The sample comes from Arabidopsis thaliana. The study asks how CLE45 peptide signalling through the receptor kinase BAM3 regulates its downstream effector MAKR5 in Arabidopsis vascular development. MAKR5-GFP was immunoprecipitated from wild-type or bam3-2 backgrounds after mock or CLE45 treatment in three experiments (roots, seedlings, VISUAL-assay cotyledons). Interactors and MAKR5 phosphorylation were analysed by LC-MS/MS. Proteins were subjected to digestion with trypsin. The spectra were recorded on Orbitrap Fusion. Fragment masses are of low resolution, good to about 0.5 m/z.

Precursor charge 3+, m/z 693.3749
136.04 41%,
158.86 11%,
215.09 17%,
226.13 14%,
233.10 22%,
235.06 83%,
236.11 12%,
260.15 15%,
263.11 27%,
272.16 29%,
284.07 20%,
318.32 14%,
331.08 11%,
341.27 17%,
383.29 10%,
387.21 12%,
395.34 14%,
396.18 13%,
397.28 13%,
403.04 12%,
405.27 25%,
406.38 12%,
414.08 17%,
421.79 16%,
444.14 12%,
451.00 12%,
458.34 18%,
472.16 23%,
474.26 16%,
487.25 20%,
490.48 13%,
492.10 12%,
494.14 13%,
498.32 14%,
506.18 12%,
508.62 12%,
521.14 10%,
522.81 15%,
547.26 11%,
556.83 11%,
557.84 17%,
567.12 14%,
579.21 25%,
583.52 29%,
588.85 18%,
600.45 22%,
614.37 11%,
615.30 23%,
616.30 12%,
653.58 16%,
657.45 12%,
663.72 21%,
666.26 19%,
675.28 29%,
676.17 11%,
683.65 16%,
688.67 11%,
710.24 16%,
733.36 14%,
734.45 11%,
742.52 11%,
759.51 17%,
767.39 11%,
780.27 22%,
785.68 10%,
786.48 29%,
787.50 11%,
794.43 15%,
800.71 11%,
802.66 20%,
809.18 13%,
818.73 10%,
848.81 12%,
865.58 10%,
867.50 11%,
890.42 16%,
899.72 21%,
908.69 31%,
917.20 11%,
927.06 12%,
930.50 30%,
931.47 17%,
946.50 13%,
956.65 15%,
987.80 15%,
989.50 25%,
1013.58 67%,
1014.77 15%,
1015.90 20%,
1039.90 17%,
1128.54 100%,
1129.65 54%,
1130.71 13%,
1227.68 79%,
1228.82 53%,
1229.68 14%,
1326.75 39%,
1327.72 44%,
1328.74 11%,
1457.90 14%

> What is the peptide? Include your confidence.
  YVSGLTMVVDGGLWLSKPR (confident)

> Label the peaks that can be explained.
272.16 y2, 487.25 y4, 600.45 y5, 786.48 y6, 956.65 y8, 1013.58 y9, 1128.54 y10, 1227.68 y11, 614.37 y11++, 1326.75 y12, 908.69 y17++, 263.11 b2, 235.06 a2, 136.04 Y immonium, 787.50 y6 13C, 1014.77 y9 13C, 1129.65 y10 13C, 1228.82 y11 13C

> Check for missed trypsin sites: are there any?
The peptide contains none.

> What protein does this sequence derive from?
Peroxisomal 2,4-dienoyl-CoA reductase [(3E)-enoyl-CoA-producing] (At3g12800, Q9LTV6), residues 250 to 268 (shared; other genes: 2).